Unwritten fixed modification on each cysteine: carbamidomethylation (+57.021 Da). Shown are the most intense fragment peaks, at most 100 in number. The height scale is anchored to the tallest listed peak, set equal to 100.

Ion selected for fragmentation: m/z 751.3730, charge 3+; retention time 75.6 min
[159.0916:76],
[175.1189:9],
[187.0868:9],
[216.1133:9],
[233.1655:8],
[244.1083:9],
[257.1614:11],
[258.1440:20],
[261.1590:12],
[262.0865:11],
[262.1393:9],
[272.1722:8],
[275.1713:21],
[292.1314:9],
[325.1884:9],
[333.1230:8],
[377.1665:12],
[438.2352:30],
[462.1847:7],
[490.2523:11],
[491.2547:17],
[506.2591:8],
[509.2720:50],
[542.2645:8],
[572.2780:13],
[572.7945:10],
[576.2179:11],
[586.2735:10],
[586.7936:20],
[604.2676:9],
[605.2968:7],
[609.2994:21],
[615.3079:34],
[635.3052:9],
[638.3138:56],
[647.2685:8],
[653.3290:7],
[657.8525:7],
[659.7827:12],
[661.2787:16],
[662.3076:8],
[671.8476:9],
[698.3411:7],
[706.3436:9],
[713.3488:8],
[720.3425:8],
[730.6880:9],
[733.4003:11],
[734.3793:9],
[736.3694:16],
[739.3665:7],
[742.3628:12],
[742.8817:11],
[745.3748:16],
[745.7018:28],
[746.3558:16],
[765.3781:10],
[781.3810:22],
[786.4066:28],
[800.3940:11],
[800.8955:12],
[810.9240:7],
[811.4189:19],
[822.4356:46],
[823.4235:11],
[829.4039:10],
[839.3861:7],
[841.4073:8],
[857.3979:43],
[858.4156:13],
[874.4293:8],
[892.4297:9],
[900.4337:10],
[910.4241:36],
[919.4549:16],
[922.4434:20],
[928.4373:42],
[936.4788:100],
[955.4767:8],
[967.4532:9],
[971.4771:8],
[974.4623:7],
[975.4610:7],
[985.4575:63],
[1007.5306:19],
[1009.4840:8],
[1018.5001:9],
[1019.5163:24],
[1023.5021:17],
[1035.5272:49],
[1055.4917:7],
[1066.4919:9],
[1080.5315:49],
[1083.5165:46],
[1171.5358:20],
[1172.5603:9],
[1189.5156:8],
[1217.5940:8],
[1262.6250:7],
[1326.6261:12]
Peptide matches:
#1 W(diox)RYPSLSLHGIEGAFSGSGAK, probability 50%
Fragment assignments:
y3	275.1713
y6	506.2591
y7	653.3290
y9	781.3810
y10	910.4241
y11	1023.5021
y12	1080.5315
y13	1217.5940
y13^2+	609.2994
b7	922.4434
b8	1035.5272
b9^2+	586.7936
b10^2+	615.3079
b11^2+	671.8476
b12^2+	736.3694
b14^2+	800.3940
y3-H2O	257.1614
y3-NH3	258.1440
y8-H2O	706.3436
y17-NH3^2+	800.8955
b8-NH3	1018.5001
b19-NH3^2+	1009.4840
a8	1007.5306
p-H2O^3+	745.3748
p-NH3^3+	745.7018
FSG internal	292.1314
immonium W	159.0916

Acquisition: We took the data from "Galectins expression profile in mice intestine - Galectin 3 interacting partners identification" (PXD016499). Source organism: Mus musculus. Sample conditions: strain: C57BL/6; material: jejunum enterocytes. The protein sample was treated with trypsin for digestion. The technique used to fragment the peptides was HCD.